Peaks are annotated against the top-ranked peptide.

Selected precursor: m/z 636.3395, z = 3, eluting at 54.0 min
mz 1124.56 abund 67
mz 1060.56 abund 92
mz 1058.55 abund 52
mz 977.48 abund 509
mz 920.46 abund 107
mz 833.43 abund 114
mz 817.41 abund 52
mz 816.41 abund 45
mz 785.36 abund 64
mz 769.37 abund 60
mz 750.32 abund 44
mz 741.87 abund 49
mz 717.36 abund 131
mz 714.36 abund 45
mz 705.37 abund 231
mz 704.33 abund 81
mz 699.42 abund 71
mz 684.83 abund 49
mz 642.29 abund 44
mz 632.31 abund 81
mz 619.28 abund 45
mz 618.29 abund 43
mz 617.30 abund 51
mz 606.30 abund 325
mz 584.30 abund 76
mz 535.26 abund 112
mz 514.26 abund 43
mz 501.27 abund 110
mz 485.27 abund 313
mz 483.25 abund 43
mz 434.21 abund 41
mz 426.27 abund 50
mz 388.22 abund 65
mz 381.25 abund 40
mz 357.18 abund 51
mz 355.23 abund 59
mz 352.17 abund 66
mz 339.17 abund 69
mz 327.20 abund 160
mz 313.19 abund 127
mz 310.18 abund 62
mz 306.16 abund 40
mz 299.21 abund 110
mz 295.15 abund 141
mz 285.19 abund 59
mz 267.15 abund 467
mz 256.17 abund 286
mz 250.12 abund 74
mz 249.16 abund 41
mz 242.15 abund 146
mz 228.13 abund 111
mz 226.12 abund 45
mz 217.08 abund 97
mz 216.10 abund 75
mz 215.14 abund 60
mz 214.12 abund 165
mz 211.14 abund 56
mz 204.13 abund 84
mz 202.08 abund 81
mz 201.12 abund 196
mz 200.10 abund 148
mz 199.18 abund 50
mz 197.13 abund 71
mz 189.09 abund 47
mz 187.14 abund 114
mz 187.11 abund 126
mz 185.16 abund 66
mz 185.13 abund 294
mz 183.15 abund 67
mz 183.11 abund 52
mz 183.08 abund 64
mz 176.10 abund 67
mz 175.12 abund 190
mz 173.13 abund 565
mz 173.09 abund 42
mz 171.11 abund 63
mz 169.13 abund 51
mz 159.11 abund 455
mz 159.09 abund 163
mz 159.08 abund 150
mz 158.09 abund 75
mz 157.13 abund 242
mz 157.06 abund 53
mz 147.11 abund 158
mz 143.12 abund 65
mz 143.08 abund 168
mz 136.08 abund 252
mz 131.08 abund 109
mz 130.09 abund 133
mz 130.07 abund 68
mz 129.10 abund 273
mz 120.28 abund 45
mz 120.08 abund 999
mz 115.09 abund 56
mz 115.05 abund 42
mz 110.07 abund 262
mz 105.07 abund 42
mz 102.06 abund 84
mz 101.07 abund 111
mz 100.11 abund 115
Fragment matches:
m/z 147.11: y(1)
m/z 388.22: y(4)
m/z 485.27: y(5)
m/z 785.36: y(7)
m/z 684.83: y(13)(2+)
m/z 185.13: b(2)
m/z 256.17: b(3)
m/z 327.20: b(4)
m/z 426.27: b(5)
m/z 129.10: y(1)-18
m/z 130.09: y(1)-17
m/z 157.13: a(2)
m/z 299.21: a(4)
m/z 101.07: Q immonium
m/z 102.06: E immonium
m/z 110.07: H immonium
Likeliest peptide: LAAAVLGGVEQIHM(diox)PPGSK
Reliability: 0.90
Elemental formula: C83H139N23O26S | Calculated monoisotopic mass: 1905.9982 Da | Cleavages seen: 9 of 18 | From protein: rRNA 2'-O-methyltransferase fibrillarin (Fib, Q9W1V3) | Location: 169-187 | Protein's organism: Drosophila melanogaster | Residues the ladder does not order: L1-A2, G7-I12, H13-M14, P16-S18

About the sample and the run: The biological material was derived from Drosophila melanogaster. Enzyme used for proteolysis: trypsin. Acquisition: HCD on Q Exactive.